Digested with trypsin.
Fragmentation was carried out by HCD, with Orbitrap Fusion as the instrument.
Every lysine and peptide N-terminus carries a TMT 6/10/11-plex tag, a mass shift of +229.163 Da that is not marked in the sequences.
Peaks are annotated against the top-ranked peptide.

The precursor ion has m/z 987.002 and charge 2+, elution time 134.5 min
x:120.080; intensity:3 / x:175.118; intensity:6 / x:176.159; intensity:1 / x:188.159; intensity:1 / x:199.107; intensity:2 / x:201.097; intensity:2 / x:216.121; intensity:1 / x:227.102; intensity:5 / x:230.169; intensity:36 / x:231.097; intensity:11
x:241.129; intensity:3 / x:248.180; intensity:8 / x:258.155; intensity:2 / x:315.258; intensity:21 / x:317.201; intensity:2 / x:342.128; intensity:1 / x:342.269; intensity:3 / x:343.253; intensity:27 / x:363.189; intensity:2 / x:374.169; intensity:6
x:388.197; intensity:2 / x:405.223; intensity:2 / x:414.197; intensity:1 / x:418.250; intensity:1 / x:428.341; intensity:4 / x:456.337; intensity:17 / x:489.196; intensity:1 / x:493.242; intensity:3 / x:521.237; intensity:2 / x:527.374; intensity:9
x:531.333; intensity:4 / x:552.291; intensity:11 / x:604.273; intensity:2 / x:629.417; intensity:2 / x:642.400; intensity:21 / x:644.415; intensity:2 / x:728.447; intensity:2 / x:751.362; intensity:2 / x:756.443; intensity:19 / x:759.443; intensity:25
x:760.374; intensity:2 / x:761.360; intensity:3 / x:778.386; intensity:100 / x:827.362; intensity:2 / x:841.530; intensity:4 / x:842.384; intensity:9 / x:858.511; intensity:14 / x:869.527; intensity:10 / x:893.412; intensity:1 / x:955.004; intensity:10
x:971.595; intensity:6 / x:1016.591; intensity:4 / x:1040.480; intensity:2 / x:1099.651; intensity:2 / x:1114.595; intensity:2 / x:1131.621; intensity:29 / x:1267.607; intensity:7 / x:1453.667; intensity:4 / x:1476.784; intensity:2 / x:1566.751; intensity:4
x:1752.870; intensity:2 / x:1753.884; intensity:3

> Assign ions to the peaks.
175.118 y1 +R
842.384 y6
343.253 b1 +I
456.337 b2 +I
527.374 b3 +A
642.400 b4 +D
756.443 b5 +N
869.527 b6 +I
1016.591 b7 +F
1131.621 b8 +D
258.155 y2-CH4SO
405.223 y3-CH4SO
552.291 y4-CH4SO
778.386 y6-CH4SO
893.412 y7-CH4SO
1040.480 y8-CH4SO
1267.607 y10-CH4SO
1453.667 y12-CH4SO
1566.751 y13-CH4SO
1114.595 b8-NH3
315.258 a1
428.341 a2
728.447 a5
841.530 a6
955.004 p-CH4SO++
342.128 int. DPE
374.169 int. PEF
414.197 int. IADN
489.196 int. FDPE
521.237 int. PEFF
120.080 F immonium
230.169 whole tag

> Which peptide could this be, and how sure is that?
IIADNIFDPEFFM(+15.99)R [very strong]